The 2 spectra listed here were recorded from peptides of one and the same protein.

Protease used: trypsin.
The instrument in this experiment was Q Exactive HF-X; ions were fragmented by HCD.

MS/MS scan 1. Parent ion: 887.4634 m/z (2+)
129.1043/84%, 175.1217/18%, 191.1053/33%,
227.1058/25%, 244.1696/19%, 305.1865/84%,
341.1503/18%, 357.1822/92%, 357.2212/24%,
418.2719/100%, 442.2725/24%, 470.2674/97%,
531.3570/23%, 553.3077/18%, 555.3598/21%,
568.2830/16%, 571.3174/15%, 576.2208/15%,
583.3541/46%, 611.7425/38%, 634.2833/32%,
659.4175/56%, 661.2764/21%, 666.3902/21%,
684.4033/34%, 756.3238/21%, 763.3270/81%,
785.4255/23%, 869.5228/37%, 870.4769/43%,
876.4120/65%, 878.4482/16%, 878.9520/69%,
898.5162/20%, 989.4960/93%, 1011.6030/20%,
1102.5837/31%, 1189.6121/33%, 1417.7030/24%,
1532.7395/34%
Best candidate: KIDNNSILIEC[Carbamidomethyl]NQGR
Estimated probability: 0.99
Close rivals: -
Peak annotations: {"175.1217": "y1", "634.2833": "y5", "763.3270": "y6", "876.4120": "y7", "989.4960": "y8", "1102.5837": "y9", "1189.6121": "y10", "1417.7030": "y12", "1532.7395": "y13", "357.2212": "b3", "785.4255": "b7", "898.5162": "b8", "1011.6030": "b9", "568.2830": "b5-NH3", "878.4482": "precursor-H2O(2+)", "878.9520": "precursor-NH3(2+)"}

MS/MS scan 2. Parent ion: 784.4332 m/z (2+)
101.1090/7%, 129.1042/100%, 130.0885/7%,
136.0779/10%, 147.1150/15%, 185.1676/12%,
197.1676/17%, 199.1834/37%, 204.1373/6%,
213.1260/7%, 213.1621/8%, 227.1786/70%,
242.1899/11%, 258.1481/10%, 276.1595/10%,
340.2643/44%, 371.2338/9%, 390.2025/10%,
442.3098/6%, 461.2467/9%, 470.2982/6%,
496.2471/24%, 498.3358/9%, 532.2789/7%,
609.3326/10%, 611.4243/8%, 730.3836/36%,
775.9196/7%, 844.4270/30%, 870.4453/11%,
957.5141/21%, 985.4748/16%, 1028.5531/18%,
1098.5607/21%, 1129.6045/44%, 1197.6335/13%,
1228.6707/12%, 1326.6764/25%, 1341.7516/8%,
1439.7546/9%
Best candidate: KIEVLDNFLGYEK
Estimated probability: 0.99
Close rivals: -
Peak annotations: {"147.1150": "y1", "276.1595": "y2", "496.2471": "y4", "609.3326": "y5", "870.4453": "y7", "985.4748": "y8", "1098.5607": "y9", "1197.6335": "y10", "1326.6764": "y11", "1439.7546": "y12", "242.1899": "b2", "371.2338": "b3", "470.2982": "b4", "129.1042": "y1-H2O", "130.0885": "y1-NH3", "258.1481": "y2-H2O", "101.1090": "a1", "442.3098": "a4", "775.9196": "precursor-NH3(2+)", "136.0779": "imm Y"}
Apparently also in the isolation window: LILVTAINPTAAGEGK/2 at m/z 784.47, with y2 204.1373, b2 227.1786, b3 340.2643, y4 390.2025, y6 532.2789, b6 611.4243, y8 730.3836, y9 844.4270, y10 957.5141, y11 1028.5531, y12 1129.6045, y13 1228.6707, y14 1341.7516

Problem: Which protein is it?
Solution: Glycosyl transferase family 1 domain-containing protein (CNY62_04685, A0A1D2LXV5, Brochothrix thermosphacta).

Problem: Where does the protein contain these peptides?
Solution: KIDNNSILIECNQGR (28-42), KIEVLDNFLGYEK (590-602).

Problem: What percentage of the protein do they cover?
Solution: Sequence coverage: 28/891 residues, 3%.